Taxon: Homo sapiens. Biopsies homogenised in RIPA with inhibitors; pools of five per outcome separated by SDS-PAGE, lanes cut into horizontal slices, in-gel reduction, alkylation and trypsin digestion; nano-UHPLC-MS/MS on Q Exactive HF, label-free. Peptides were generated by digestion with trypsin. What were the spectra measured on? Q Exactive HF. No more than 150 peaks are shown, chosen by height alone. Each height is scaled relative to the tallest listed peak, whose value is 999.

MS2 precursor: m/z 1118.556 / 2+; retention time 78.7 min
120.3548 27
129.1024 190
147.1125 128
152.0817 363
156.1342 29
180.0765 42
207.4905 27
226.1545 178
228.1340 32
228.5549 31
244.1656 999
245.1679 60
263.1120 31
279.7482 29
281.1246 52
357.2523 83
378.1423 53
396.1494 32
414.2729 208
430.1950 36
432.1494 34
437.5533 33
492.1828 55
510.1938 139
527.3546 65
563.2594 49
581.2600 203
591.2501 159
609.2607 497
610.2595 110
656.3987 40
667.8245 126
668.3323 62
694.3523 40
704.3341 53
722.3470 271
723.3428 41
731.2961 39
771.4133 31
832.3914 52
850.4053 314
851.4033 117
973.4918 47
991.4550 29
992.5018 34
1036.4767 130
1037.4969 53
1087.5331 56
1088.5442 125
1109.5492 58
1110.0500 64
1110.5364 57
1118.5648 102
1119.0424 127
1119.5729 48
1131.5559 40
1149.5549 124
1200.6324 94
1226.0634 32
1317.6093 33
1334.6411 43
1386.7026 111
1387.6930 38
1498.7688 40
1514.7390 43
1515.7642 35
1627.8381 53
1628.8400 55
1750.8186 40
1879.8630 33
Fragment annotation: y1 (147.1125), y2 (244.1656), y3 (357.2523), y4 (414.2729), y5 (527.3546), y6 (656.3987), y7 (771.4133), y9 (973.4918), y10 (1087.5331), y11 (1200.6324), y12 (1386.7026), y13 (1514.7390), y14 (1627.8381), b1 (180.0765), b2 (281.1246), b3 (396.1494), b4 (510.1938), b5 (609.2607), b6 (722.3470), b7 (850.4053), b8 (1036.4767), b9 (1149.5549), b11 (1334.6411), b11++ (667.8245), b16 (1879.8630), y1-H2O (129.1024), y2-H2O (226.1545), b2-H2O (263.1120), b3-H2O (378.1423), b4-H2O (492.1828), b5-H2O (591.2501), b6-H2O (704.3341), b7-H2O (832.3914), b9-H2O (1131.5559), b11-NH3 (1317.6093), a1 (152.0817), a6 (694.3523), precursor-H2O++ (1109.5492), LN internal (228.1340), TDNV internal (430.1950), y2 13C (245.1679), b5 13C (610.2595), b11++ 13C (668.3323), b7 13C (851.4033), precursor-H2O++ 13C (1110.0500), y14 13C (1628.8400)
Ranking:
1. [Acetyl]-HTDNVIQWLNAMDEIGLPK: 0.90
Formula: C99H154N26O31S; Protein: Ras GTPase-activating-like protein IQGAP1 (IQGAP1, P46940); Location: 112-130